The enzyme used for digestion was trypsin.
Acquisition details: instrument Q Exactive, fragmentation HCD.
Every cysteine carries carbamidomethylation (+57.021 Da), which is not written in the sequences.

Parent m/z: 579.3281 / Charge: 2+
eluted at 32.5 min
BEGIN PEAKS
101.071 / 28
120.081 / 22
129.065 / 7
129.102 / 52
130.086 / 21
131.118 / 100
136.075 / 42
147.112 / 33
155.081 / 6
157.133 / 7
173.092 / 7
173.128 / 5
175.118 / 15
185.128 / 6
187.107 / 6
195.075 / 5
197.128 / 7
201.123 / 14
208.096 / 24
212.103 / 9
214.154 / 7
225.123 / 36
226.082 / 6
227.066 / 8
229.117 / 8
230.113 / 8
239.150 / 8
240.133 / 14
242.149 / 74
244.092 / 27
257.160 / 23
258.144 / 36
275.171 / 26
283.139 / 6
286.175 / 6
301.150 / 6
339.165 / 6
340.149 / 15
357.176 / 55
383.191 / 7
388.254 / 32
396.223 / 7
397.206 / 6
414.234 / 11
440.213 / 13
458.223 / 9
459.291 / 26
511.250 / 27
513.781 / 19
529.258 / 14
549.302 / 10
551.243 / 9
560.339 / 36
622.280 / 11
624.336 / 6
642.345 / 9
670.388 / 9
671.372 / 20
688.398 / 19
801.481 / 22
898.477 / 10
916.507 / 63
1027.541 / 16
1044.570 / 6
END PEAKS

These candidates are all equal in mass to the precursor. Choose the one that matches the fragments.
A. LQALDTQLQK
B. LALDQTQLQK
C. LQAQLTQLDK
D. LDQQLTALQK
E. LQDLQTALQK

E. Matched b and y ions per candidate: 7 for A, 6 for B, 4 for C, 9 for D and 11 for E.

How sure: almost certain, 99%
Peak annotations: imm. Q = 101.071 | y1-18 = 129.102 | y1-17 = 130.086 | y1 = 147.112 | int TA-18 = 155.081 | int AL-28 = 157.133 | int TA = 173.092 | int AL = 185.128 | int DL-28 = 201.123 | int QT-18 = 212.103 | a2 = 214.154 | b2-17 = 225.123 | int DL = 229.117 | int QT = 230.113 | b2 = 242.149 | int QD = 244.092 | y2-18 = 257.160 | y2-17 = 258.144 | y2 = 275.171 | int QTA-18 = 283.139 | int TAL = 286.175 | int QTA = 301.150 | b3-18 = 339.165 | b3-17 = 340.149 | b3 = 357.176 | y3 = 388.254 | int LQTA = 414.234 | int DLQT = 458.223 | y4 = 459.291 | y9-18(2+) = 513.781 | y5 = 560.339 | y6-18 = 670.388 | y6-17 = 671.372 | y6 = 688.398 | y7 = 801.481 | y8 = 916.507 | y9-17 = 1027.541 | y9 = 1044.570